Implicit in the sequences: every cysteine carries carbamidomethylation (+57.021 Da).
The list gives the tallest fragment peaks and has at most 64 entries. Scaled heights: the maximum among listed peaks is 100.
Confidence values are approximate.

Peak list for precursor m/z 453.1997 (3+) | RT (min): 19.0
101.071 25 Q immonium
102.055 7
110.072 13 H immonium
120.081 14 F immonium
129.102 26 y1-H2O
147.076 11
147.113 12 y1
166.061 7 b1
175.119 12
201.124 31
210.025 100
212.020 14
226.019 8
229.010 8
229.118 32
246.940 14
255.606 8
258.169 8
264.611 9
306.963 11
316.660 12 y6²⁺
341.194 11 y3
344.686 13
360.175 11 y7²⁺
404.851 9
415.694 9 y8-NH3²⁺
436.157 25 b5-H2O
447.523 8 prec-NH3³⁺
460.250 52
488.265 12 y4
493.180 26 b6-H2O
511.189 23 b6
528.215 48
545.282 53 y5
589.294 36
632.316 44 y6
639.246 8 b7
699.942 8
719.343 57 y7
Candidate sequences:
1. [Formyl]-HGSGSGQSSGFGHK	75%
2. HGS[Formyl]GSGQSSGFGHK	5%
3. HGSGS[Formyl]GQSSGFGHK	5%
Protein match: Hornerin (HRNR, Q86YZ3)
Position in protein: 922-935
Observed mass: 1356.577 Da

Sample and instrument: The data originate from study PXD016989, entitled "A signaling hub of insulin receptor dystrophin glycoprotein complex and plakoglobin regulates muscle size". The sample is from Mus musculus. Sample details: extract: anion exchange (Resource Q) protein complex fraction, SDS-PAGE lane in-gel digest. Proteins were proteolysed with trypsin. The measurements used Q Exactive as the mass spectrometer and HCD for fragmentation.